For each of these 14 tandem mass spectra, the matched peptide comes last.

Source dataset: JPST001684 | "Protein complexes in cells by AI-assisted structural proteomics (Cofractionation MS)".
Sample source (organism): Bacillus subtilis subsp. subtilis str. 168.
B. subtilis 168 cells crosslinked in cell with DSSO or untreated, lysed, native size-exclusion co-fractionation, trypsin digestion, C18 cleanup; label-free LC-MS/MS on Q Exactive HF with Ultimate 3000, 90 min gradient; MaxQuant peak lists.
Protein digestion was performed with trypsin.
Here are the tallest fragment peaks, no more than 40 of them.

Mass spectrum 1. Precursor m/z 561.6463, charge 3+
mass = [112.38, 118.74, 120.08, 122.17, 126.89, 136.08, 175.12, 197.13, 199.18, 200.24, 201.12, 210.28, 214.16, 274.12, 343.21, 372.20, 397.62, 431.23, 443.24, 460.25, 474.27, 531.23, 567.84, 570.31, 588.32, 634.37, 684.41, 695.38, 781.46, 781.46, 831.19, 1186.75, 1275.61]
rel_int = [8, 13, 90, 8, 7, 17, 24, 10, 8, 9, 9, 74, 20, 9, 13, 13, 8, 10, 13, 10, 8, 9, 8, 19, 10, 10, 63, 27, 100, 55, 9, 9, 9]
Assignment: QLFAQVTNPPIDAIR
Estimated probability: 90%
Calculated monoisotopic mass: 1681.9152 Da
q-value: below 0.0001
Stretches of unproven order: Q1-A4, V6-N8, P10-I11, D12-I14
Fragment matches: 781.46 [y7+] | 120.08 [imm(F)] | 684.41 [y6+] | 175.12 [y1+] | 214.16 [a2+] | 570.31 [b5-H2O+] | 443.24 [b4-NH3+] | 372.20 [b3-NH3+] | 588.32 [b5+] | 460.25 [b4+] | 201.12 [internal-VT] | 474.27 [y4+]

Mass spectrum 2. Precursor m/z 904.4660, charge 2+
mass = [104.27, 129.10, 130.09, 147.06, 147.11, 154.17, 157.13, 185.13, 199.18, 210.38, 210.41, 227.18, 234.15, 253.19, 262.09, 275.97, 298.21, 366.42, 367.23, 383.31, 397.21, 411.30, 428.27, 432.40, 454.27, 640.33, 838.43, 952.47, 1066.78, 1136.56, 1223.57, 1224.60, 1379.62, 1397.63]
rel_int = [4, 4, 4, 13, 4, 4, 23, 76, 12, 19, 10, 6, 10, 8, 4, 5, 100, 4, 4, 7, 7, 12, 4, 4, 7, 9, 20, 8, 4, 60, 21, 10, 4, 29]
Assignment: AILIC[+71.0371]SPSNPTGSVYSK
Estimated probability: 90%
Fragment matches: 298.21 [b3+] | 185.13 [b2+] | 1136.56 [y11+] | 1397.63 [y13+] | 157.13 [a2+] | 838.43 [y8+] | 199.18 [internal-IL-CO] | 411.30 [b4+] | 234.15 [y2+] | 640.33 [y6+] | 952.47 [y9+] | 397.21 [y3+] | 227.18 [internal-IL] | 1379.62 [y13-H2O+] | 262.09 [internal-C[+71.0371]S] | 147.11 [y1+] | 130.09 [y1-NH3+] | 129.10 [y1-H2O+]

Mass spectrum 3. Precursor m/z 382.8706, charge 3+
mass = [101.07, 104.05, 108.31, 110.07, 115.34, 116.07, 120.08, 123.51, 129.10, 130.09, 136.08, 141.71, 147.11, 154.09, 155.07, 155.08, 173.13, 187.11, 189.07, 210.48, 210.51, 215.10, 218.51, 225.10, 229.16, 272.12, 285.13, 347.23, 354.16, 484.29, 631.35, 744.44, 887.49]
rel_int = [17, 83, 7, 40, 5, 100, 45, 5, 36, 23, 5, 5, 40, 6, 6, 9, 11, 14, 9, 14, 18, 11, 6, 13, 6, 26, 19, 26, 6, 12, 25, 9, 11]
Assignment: DVGGELQTSIK
Estimated probability: 90%
Calculated monoisotopic mass: 1145.5928 Da
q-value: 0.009
Stretches of unproven order: D1-V2, G4-T8, S9-I10
Fragment matches: 147.11 [y1+] | 129.10 [y1-H2O+] | 347.23 [y3+] | 272.12 [b3+] | 130.09 [y1-NH3+] | 101.07 [imm(Q)] | 187.11 [a2+] | 215.10 [b2+]

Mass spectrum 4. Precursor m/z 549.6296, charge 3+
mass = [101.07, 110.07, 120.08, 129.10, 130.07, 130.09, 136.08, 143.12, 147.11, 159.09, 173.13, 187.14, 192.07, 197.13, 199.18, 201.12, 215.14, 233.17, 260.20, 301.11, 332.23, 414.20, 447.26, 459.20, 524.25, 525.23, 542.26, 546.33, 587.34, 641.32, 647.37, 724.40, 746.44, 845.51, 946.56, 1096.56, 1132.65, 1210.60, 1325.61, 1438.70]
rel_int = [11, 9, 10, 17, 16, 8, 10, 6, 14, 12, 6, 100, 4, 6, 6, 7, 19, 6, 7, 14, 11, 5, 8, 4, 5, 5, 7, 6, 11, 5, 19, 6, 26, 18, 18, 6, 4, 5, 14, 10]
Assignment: TLADNWTVVTVDGKK
Estimated probability: 99%
Calculated monoisotopic mass: 1645.8675 Da
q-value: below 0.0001
Stretches of unproven order: T1-L2, A3-W6, G13-K14
Fragment matches: 187.14 [a2+] | 746.44 [y7+] | 215.14 [b2+] | 647.37 [y6+] | 946.56 [y9+] | 845.51 [y8+] | 129.10 [y1-H2O+] | 147.11 [y1+] | 301.11 [internal-ADN] | 159.09 [imm(W)] | 332.23 [y3+] | 447.26 [y4+] | 130.09 [y1-NH3+] | 201.12 [internal-TV] | 173.13 [internal-TV-CO] | 197.13 [b2-H2O+] | 546.33 [y5+] | 414.20 [internal-LADN]

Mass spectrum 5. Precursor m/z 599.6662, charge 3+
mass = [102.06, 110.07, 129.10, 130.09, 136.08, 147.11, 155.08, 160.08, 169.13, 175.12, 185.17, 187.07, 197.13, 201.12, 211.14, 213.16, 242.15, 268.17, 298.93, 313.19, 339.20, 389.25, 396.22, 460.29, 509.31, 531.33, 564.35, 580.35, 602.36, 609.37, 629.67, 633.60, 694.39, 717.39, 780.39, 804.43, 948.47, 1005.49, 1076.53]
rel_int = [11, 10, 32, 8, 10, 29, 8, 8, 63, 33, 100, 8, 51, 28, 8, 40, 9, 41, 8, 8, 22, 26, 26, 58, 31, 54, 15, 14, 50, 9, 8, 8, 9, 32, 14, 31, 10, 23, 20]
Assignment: VIPVAAGLAGGSSDAAATLR
Estimated probability: 99%
Calculated monoisotopic mass: 1795.9792 Da
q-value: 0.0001
Stretches of unproven order: V1-I2, P3-L8, G11-S12, T18-L19
Fragment matches: 185.17 [a2+] | 169.13 [internal-PV-CO] | 460.29 [y4+] | 531.33 [y5+] | 197.13 [internal-PV] | 602.36 [y6+] | 268.17 [internal-PVA] | 213.16 [b2+] | 175.12 [y1+] | 717.39 [y7+] | 509.31 [internal-PVAAGL] | 804.43 [y8+] | 389.25 [y3+] | 396.22 [internal-PVAAG] | 1005.49 [y11+] | 339.20 [internal-PVAA] | 1076.53 [y12+] | 948.47 [y10+] | 242.15 [internal-VAA] | 211.14 [internal-IP] | 313.19 [internal-AAGL]

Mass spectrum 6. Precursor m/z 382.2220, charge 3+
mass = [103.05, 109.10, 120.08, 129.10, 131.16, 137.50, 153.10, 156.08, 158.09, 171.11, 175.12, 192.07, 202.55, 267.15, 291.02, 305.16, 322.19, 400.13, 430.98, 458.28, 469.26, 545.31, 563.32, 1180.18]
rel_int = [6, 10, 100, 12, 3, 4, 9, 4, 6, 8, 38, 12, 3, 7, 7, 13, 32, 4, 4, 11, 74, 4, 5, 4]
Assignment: KLFSSLFFR
Estimated probability: 99%
Calculated monoisotopic mass: 1143.6441 Da
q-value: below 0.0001
Stretches of unproven order: K1-S5
Fragment matches: 120.08 [imm(F)] | 469.26 [y3+] | 175.12 [y1+] | 322.19 [y2+] | 305.16 [y2-NH3+] | 458.28 [b4-H2O+] | 158.09 [y1-NH3+] | 563.32 [b5+] | 545.31 [b5-H2O+]

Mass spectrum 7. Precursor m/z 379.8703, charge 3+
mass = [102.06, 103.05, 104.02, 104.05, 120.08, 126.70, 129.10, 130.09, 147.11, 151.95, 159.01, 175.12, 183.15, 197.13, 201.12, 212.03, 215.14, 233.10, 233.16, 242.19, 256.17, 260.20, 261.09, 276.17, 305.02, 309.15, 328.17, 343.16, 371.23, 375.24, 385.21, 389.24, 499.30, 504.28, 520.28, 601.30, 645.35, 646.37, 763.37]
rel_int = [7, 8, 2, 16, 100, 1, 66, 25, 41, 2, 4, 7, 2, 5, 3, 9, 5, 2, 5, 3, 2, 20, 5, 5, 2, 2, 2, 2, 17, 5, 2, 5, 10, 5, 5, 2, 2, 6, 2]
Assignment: FKVENMEIK
Estimated probability: 99%
Calculated monoisotopic mass: 1136.5900 Da
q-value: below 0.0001
Stretches of unproven order: F1-K2
Fragment matches: 120.08 [imm(F)] | 129.10 [y1-H2O+] | 147.11 [y1+] | 130.09 [y1-NH3+] | 260.20 [y2+] | 371.23 [y3-H2O+] | 104.05 [imm(M)] | 102.06 [imm(E)] | 261.09 [internal-ME] | 375.24 [b3+] | 504.28 [b4+] | 520.28 [y4+] | 276.17 [b2+] | 389.24 [y3+] | 242.19 [y2-H2O+] | 763.37 [y6+] | 233.10 [internal-ME-CO] | 601.30 [b5-NH3+] | 343.16 [internal-VEN] | 309.15 [y5-NH3++]

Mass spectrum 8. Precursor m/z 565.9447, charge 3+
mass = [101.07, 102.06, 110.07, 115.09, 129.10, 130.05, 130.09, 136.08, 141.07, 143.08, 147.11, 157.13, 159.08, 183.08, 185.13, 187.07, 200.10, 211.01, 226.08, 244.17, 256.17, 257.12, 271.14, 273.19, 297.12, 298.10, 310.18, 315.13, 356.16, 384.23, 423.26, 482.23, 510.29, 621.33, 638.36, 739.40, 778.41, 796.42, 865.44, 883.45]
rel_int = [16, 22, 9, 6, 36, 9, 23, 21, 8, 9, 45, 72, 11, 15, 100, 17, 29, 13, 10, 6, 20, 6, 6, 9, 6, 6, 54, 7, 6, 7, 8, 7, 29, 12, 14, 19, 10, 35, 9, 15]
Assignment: LAAQGEENSGTQSIYK
Estimated probability: 99%
Calculated monoisotopic mass: 1694.8111 Da
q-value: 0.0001
Stretches of unproven order: L1-A2, G5-N8
Fragment matches: 185.13 [b2+] | 157.13 [a2+] | 310.18 [y2+] | 147.11 [y1+] | 129.10 [y1-H2O+] | 796.42 [y7+] | 510.29 [y4+] | 200.10 [internal-AQ] | 130.09 [y1-NH3+] | 102.06 [imm(E)] | 136.08 [imm(Y)] | 256.17 [b3+] | 739.40 [y6+] | 187.07 [internal-GE] | 101.07 [imm(Q)] | 883.45 [y8+] | 638.36 [y5+] | 621.33 [y5-NH3+] | 159.08 [internal-GT] | 778.41 [y7-H2O+] | 143.08 [internal-AA] | 865.44 [y8-H2O+] | 141.07 [internal-GT-H2O] | 423.26 [y3+] | 315.13 [internal-QGE] | 384.23 [b4+] | 115.09 [internal-AA-CO] | 257.12 [internal-AQG] | 297.12 [internal-QGE-H2O] | 271.14 [internal-AAQ]

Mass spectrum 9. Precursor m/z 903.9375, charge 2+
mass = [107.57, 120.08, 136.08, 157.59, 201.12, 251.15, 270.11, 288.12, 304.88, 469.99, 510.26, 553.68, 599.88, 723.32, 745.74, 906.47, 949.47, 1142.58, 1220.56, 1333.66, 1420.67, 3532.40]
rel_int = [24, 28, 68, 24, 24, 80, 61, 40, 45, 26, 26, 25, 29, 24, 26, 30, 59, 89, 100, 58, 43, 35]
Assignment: GETVSLGDVPDQVFSEK
Estimated probability: 90%
Calculated monoisotopic mass: 1805.8683 Da
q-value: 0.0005
Stretches of unproven order: G1-T3, G7-V9, P10-V13, F14-K17
Fragment matches: 1220.56 [y11+] | 270.11 [b3-H2O+] | 949.47 [y8+] | 1333.66 [y12+] | 1420.67 [y13+] | 288.12 [b3+] | 120.08 [imm(F)] | 510.26 [y4+] | 201.12 [internal-TV]

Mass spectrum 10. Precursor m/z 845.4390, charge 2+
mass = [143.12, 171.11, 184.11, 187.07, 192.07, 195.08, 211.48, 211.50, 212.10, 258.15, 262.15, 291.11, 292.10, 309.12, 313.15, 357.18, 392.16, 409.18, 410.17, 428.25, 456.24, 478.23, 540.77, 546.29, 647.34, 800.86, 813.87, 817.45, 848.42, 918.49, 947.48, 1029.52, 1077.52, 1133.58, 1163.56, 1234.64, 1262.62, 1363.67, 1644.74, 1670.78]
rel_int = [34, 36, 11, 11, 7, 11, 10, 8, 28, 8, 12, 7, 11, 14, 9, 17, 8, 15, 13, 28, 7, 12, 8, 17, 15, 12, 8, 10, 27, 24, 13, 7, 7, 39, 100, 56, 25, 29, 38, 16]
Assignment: GLEGVTSQTGLTGGDAVK
Estimated probability: 90%
Calculated monoisotopic mass: 1688.8581 Da
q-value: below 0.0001
Stretches of unproven order: G1-L2, E3-G4, S7-Q8, G10-L11, G13-K18
Fragment matches: 1234.64 [y13+] | 1133.58 [y12+] | 171.11 [b2+] | 143.12 [a2+] | 428.25 [a5+] | 918.49 [y10+] | 357.18 [b4+] | 546.29 [y6+] | 647.34 [y7+] | 817.45 [y9+] | 258.15 [internal-GVT] | 1029.52 [y11-NH3+] | 456.24 [b5+]

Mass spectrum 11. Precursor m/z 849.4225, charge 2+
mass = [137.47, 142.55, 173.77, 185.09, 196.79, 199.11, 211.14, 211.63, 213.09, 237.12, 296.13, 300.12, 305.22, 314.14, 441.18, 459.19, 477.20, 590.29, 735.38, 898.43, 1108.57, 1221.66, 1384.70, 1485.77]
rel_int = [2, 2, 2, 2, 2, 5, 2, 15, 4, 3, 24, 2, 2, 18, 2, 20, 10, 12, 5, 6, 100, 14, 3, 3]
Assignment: DPTYLPIYGSSELSR
Estimated probability: 90%
Calculated monoisotopic mass: 1696.8308 Da
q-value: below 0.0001
Stretches of unproven order: D1-P2, P6-I7, Y8-R15
Fragment matches: 1108.57 [y10+] | 296.13 [b3-H2O+] | 459.19 [b4-H2O+] | 314.14 [b3+] | 1221.66 [y11+] | 590.29 [b5+] | 477.20 [b4+] | 898.43 [y8+] | 199.11 [internal-PT] | 213.09 [b2+] | 1485.77 [y13+] | 211.14 [internal-LP] | 185.09 [a2+]

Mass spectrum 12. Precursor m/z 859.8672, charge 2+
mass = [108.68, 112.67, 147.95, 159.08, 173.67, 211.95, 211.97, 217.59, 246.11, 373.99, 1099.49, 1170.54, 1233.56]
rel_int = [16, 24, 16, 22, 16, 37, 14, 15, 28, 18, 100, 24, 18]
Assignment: TGSTDSAGSC[+71.0371]FTGTAER
Estimated probability: 90%
Fragment matches: 1099.49 [y10+] | 246.11 [b3+] | 1170.54 [y11+] | 159.08 [b2+]

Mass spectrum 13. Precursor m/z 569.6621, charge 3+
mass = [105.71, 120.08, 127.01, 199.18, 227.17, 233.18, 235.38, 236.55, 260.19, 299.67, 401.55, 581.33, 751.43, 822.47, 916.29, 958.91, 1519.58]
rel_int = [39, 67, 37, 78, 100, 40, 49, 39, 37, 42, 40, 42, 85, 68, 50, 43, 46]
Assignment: LLFEAPTIAGISAYLK
Estimated probability: 90%
Calculated monoisotopic mass: 1705.9655 Da
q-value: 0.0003
Stretches of unproven order: F3-I8, G10-I11, S12-K16
Fragment matches: 227.17 [b2+] | 751.43 [y7+] | 199.18 [a2+] | 822.47 [y8+] | 120.08 [imm(F)] | 581.33 [y5+]

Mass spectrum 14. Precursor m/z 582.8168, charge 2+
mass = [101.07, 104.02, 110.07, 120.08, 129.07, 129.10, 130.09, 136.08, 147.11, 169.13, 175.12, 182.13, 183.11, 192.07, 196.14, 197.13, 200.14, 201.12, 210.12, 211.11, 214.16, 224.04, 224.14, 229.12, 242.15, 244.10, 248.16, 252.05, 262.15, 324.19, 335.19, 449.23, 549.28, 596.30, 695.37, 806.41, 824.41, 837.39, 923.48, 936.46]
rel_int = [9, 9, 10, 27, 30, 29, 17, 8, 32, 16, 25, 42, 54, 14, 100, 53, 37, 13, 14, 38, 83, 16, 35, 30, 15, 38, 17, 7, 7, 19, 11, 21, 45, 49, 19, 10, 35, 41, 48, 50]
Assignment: QIVEVFNSTK
Estimated probability: 99%
Calculated monoisotopic mass: 1163.6186 Da
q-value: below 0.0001
Stretches of unproven order: Q1-I2
Fragment matches: 214.16 [a2+] | 596.30 [y5+] | 923.48 [y8+] | 824.41 [y7+] | 224.14 [b2-H2O+] | 147.11 [y1+] | 129.10 [y1-H2O+] | 120.08 [imm(F)] | 449.23 [y4+] | 695.37 [y6+] | 324.19 [b3-NH3+] | 130.09 [y1-NH3+] | 248.16 [y2+] | 242.15 [b2+] | 335.19 [y3+] | 806.41 [y7-H2O+] | 101.07 [a1+]